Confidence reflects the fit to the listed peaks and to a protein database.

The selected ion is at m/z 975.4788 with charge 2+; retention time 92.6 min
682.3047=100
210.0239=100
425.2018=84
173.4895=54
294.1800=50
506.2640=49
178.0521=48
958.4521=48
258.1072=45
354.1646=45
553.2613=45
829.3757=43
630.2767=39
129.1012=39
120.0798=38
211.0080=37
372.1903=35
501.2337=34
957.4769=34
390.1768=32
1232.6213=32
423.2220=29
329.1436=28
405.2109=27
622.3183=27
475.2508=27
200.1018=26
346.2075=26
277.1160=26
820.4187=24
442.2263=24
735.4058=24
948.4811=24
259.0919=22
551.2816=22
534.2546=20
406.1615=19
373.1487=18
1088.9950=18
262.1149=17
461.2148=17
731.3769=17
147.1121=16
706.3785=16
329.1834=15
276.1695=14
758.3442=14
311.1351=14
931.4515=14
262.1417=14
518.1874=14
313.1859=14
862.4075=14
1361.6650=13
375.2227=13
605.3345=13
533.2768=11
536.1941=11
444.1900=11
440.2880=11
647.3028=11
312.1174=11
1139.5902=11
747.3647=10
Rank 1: FNQAQEGNIQNTVMLDK (90%)
PTMs: none
Elemental formula: C82H132N24O29S
Precursor mass error: +6.0 ppm
Explained intensity: 25%
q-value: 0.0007
Protein: Signal transducer and activator of transcription 1 (Stat1, P42225)
Residues: 122-138
Taxon: Mus musculus
Neutral mass: 1948.943 Da
Order taken from the database: F1-N2, G7-I9
Fragment assignments:
682.3047=100 [unknown]
210.0239=100 [unknown]
425.2018=84 [unknown]
173.4895=54 [unknown]
294.1800=50 [unknown]
506.2640=49 [y4]
178.0521=48 [unknown]
958.4521=48 [unknown]
258.1072=45 [unknown]
354.1646=45 [unknown]
553.2613=45 [unknown]
829.3757=43 [unknown]
630.2767=39 [unknown]
129.1012=39 [y1-H2O]
120.0798=38 [immonium F]
211.0080=37 [unknown]
372.1903=35 [unknown]
501.2337=34 [unknown]
957.4769=34 [unknown]
390.1768=32 [b3]
1232.6213=32 [y11]
423.2220=29 [unknown]
329.1436=28 [int(AQE)]
405.2109=27 [unknown]
622.3183=27 [unknown]
475.2508=27 [unknown]
200.1018=26 [unknown]
346.2075=26 [unknown]
277.1160=26 [unknown]
820.4187=24 [y7]
442.2263=24 [unknown]
735.4058=24 [unknown]
948.4811=24 [y8]
259.0919=22 [unknown]
551.2816=22 [unknown]
534.2546=20 [unknown]
406.1615=19 [unknown]
373.1487=18 [b3-NH3]
1088.9950=18 [unknown]
262.1149=17 [b2]
461.2148=17 [b4]
731.3769=17 [unknown]
147.1121=16 [y1]
706.3785=16 [y6]
329.1834=15 [unknown]
276.1695=14 [unknown]
758.3442=14 [unknown]
311.1351=14 [int(AQE-H2O)]
931.4515=14 [y8-NH3]
262.1417=14 [y2]
518.1874=14 [unknown]
313.1859=14 [unknown]
862.4075=14 [unknown]
1361.6650=13 [y12]
375.2227=13 [y3]
605.3345=13 [y5]
533.2768=11 [unknown]
536.1941=11 [unknown]
444.1900=11 [b4-NH3]
440.2880=11 [unknown]
647.3028=11 [unknown]
312.1174=11 [unknown]
1139.5902=11 [unknown]
747.3647=10 [unknown]

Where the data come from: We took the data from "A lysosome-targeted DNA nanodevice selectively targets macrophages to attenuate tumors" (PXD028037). The material is from Mus musculus. Cleaved with trypsin. How were the spectra acquired? On Orbitrap Fusion Lumos, using HCD.